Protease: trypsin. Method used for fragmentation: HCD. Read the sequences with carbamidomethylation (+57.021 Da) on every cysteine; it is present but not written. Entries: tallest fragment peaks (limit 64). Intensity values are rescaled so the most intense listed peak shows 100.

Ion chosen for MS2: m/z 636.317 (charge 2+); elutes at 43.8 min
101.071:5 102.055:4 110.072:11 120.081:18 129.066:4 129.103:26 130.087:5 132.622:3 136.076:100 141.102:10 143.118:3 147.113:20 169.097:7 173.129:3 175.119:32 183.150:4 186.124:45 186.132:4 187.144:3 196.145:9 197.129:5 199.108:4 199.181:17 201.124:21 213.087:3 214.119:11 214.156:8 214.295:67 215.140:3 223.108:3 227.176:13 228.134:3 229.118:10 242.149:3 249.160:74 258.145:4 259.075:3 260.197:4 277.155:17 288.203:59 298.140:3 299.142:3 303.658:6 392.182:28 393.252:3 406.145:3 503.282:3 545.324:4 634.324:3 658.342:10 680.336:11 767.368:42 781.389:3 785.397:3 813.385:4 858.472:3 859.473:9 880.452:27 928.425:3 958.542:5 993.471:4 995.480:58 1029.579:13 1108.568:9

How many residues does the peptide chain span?
A total of 10 residues.

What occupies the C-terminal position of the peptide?
R, that is, arginine.

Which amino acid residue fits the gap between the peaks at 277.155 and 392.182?
Gap 115.027: aspartate (D), residue mass 115.027.

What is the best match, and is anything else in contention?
{"YLDLSYNDIR": 0.99}

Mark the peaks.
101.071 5 ?
102.055 4 ?
110.072 11 ?
120.081 18 ?
129.066 4 ?
129.103 26 ?
130.087 5 ?
132.622 3 ?
136.076 100 immonium Y
141.102 10 ?
143.118 3 ?
147.113 20 ?
169.097 7 ?
173.129 3 int. LS-CO
175.119 32 y1
183.150 4 ?
186.124 45 ?
186.132 4 ?
187.144 3 ?
196.145 9 ?
197.129 5 ?
199.108 4 ?
199.181 17 ?
201.124 21 int. LS
213.087 3 ?
214.119 11 ?
214.156 8 ?
214.295 67 ?
215.140 3 ?
223.108 3 ?
227.176 13 ?
228.134 3 ?
229.118 10 int. LD
242.149 3 ?
249.160 74 a2
258.145 4 ?
259.075 3 ?
260.197 4 ?
277.155 17 b2
288.203 59 y2
298.140 3 ?
299.142 3 ?
303.658 6 ?
392.182 28 b3
393.252 3 ?
406.145 3 ?
503.282 3 ?
545.324 4 ?
634.324 3 ?
658.342 10 ?
680.336 11 y5
767.368 42 y6
781.389 3 ?
785.397 3 ?
813.385 4 ?
858.472 3 ?
859.473 9 ?
880.452 27 y7
928.425 3 ?
958.542 5 ?
993.471 4 ?
995.480 58 y8
1029.579 13 ?
1108.568 9 y9